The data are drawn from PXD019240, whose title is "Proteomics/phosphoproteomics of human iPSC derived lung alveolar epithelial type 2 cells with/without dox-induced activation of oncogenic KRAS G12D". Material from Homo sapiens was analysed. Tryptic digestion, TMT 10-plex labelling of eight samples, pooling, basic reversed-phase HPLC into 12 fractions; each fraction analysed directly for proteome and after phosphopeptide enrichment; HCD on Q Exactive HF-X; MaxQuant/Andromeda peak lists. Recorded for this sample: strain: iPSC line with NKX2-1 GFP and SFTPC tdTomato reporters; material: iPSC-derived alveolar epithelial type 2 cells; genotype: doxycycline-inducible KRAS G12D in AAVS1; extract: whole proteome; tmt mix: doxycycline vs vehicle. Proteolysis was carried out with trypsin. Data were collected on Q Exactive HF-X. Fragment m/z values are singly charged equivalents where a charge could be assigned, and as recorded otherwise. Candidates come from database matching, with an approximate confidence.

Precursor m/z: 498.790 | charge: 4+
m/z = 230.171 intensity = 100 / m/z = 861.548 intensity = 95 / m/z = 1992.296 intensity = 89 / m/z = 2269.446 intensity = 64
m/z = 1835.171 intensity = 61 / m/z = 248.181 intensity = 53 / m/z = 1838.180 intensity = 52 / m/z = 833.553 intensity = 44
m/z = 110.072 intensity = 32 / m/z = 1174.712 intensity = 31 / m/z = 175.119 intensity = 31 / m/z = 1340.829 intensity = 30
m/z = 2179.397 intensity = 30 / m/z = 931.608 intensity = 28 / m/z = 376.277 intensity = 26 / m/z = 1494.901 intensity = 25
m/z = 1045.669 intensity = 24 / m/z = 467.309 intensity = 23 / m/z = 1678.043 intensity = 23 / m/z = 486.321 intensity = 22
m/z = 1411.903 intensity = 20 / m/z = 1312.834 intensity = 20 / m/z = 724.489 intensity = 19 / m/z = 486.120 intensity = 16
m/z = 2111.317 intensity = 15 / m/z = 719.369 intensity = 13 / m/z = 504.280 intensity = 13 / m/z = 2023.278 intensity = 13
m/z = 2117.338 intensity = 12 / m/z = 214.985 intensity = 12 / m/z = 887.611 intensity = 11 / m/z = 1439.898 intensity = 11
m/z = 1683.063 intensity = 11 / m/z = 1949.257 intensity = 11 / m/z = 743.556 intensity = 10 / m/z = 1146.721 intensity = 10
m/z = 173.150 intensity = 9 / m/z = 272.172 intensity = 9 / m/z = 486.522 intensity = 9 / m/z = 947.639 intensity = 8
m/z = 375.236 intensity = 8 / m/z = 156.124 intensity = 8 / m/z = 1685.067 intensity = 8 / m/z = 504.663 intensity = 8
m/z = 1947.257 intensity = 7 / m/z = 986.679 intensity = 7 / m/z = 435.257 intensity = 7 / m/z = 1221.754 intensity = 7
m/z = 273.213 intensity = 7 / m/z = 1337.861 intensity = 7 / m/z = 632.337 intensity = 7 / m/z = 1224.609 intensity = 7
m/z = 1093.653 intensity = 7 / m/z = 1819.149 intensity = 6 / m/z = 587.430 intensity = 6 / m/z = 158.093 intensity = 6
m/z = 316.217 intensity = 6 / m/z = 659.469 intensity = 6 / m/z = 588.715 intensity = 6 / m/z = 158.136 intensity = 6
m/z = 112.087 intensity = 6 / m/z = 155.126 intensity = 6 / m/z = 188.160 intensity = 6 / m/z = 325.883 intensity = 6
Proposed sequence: (+229.16)-HK(+229.16)HIAEVSQEVTR (prob. 99%)
Calculated monoisotopic mass: 1991.1318 Da | Explained intensity: 34% | Protein: Syntaxin-binding protein 1 (STXBP1, P61764) | Residues whose order the peaks leave open: H1-K2, I4-A5, V11-T12
What each peak is: immonium H (110.07) | immonium R-NH3 (112.09) | y1-NH3 (158.09) | y1 (175.12) | tag ion (230.17) | y3 (375.24) | y4 (504.28) | y5 (632.34) | y6 (719.37) | b2 (724.49) | a3 (833.55) | b3 (861.55) | b5 (1045.67) | a6 (1146.72) | b6 (1174.71)